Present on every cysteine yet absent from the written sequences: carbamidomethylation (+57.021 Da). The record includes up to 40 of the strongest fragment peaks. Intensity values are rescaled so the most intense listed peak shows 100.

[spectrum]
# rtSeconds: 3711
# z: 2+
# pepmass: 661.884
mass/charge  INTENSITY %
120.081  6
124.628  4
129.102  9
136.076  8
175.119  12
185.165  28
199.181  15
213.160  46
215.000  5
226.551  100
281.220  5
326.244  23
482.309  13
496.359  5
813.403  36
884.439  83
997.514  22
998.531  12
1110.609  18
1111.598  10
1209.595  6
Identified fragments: 175.119 is y(1) +R | 482.309 is y(4) +PPL | 813.403 is y(7) +GNC | 884.439 is y(8) +A | 1110.609 is y(10) +LI | 213.160 is b(2) +LV | 326.244 is b(3) +L | 185.165 is a(2)
Match: LVLIAGNCPPLR
Probability correct: 99%
Calculated mass: 1321.7540 Da
Bond coverage: 6 of 11
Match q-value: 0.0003
Neutral mass: 1321.753 Da

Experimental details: The sample originates from Fomitopsis pinicola. The peptides result from digestion with trypsin. The data come from Orbitrap Exploris 480.